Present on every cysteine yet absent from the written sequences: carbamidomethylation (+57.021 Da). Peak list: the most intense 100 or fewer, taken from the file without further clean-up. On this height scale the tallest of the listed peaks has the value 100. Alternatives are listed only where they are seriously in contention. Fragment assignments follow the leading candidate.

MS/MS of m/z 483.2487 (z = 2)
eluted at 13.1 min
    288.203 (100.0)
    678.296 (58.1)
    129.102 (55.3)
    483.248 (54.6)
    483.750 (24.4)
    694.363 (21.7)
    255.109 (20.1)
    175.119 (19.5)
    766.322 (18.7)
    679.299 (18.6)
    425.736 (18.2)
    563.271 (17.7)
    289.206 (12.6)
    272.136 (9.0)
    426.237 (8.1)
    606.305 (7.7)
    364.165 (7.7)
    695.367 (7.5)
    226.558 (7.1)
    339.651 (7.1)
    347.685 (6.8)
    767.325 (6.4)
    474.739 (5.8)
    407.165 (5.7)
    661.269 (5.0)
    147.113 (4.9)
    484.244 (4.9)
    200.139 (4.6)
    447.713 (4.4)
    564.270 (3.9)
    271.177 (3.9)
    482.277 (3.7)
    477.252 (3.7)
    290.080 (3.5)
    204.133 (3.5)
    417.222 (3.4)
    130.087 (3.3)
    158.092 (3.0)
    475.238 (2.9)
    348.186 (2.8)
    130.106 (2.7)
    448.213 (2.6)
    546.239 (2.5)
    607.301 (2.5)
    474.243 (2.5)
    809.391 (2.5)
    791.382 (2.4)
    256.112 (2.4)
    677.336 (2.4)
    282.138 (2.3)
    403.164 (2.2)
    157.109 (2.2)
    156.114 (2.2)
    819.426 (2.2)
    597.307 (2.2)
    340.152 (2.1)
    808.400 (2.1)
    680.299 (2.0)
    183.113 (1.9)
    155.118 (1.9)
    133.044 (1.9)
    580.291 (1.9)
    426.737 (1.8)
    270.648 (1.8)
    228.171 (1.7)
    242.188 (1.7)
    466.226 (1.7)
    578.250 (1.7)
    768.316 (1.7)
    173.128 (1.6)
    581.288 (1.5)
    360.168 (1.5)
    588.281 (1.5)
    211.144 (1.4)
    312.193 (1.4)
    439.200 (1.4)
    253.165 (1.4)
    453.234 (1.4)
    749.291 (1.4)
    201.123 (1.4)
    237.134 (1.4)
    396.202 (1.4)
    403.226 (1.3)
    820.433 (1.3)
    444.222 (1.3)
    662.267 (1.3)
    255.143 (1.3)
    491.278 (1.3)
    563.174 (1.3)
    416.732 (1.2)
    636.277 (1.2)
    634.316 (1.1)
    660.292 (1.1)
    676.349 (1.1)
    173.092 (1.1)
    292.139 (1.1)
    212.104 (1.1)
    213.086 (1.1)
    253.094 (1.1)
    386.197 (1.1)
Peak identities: y1 +R at 175.119 | y2 +L at 288.203 | y3 +D at 403.226 | y4(2+) +H at 270.648 | y5 +G at 597.307 | y6 +P at 694.363 | y6(2+) at 347.685 | y7(2+) +R at 425.736 | b2 +DR at 272.136 | b5 +PGH at 563.271 | b5(2+) at 282.138 | b6 +D at 678.296 | b6(2+) at 339.651 | b7 +L at 791.382 | y1-H2O at 157.109 | y1-NH3 at 158.092 | y2-NH3 at 271.177 | y6-H2O at 676.349 | y6-NH3 at 677.336 | y7-H2O(2+) at 416.732 | y7-NH3(2+) at 417.222 | b2-NH3 at 255.109 | b5-NH3 at 546.239 | b6-NH3 at 661.269 | prec-H2O(2+) at 474.243 | prec-NH3(2+) at 474.739 | prec(2+) at 483.248 | int(HD) at 253.094 | int(PGH) at 292.139 | int(PGHD) at 407.165 | b2-NH3 13C at 256.112 | y2 13C at 289.206 | b6(2+) 13C at 340.152 | y6(2+) 13C at 348.186 | y7(2+) 13C at 426.237 | y7(2+) 13C2 at 426.737 | prec-NH3(2+) 13C at 475.238 | prec(2+) 13C at 483.750 | b5 13C at 564.270 | b6-NH3 13C at 662.267 | b6 13C at 679.299 | b6 13C2 at 680.299 | y6 13C at 695.367
Match: DRPGHDLR - 99%
Calculated monoisotopic mass: 964.4839 Da; Mass error: -1.1 ppm; Matched intensity: 70%; Cleavages seen: 7 of 7; Order taken from the database: none
Likely co-fragmented peptide: AKCEICGK, 2+, precursor 483.23. Ions: y1 at 147.113 | b2 at 200.139 | y2 at 204.133 | b3 at 360.168 | y3 at 364.165 | y4 at 477.252 | y6 at 766.322

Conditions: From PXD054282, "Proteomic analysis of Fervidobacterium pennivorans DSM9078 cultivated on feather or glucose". Origin (species): Fervidobacterium pennivorans DSM 9078. Peptides were generated by digestion with trypsin. MS/MS acquired on Orbitrap Exploris 480.